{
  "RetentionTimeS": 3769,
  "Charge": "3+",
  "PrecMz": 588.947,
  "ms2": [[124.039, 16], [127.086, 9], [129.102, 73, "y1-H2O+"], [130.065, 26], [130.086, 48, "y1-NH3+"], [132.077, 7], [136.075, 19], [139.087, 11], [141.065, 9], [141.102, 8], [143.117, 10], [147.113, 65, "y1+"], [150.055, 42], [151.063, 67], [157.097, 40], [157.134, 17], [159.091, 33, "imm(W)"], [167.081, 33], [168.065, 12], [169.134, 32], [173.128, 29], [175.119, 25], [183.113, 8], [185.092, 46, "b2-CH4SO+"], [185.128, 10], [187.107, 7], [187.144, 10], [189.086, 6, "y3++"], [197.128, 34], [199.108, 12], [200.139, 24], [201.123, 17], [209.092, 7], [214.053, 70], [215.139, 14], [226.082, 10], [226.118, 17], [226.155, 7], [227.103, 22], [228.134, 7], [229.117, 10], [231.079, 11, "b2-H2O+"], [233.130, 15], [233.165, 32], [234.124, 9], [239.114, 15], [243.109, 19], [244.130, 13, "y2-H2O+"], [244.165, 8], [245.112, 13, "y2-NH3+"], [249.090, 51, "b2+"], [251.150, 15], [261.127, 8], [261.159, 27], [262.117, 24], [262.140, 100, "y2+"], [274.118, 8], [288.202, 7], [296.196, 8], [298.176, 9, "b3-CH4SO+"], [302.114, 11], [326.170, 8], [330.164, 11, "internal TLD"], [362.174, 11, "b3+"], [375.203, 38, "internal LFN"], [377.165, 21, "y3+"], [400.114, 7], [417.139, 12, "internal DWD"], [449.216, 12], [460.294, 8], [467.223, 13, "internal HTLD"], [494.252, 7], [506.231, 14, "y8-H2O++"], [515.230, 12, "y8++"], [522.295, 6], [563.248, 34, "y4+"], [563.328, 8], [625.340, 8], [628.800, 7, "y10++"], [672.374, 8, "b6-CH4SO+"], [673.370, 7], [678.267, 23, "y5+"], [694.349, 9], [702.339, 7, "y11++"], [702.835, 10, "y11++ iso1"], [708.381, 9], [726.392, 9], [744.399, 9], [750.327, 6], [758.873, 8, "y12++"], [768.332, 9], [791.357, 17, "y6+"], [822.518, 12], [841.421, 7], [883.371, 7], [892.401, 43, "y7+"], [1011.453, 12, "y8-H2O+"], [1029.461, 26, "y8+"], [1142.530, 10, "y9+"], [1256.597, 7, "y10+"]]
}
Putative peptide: TM(ox)LFNIHTLDWDDK
Confidence in the match: 99%
Could also be: none close
PTMs: oxidation on M2
Formula: C79H117N19O25S
Calculated mass: 1763.8189 Da
Intensity explained: 44%
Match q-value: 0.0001
Protein match: Glycerol kinase (glpK, P0A6F4)
Protein positions: 190-203
Taxon: Escherichia coli
Observed mass: 1763.819 Da
Residues whose order the peaks leave open: T1-M2

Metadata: Derived from Escherichia coli. The proteins were cleaved with trypsin. Recorded with HCD fragmentation (instrument: Q Exactive).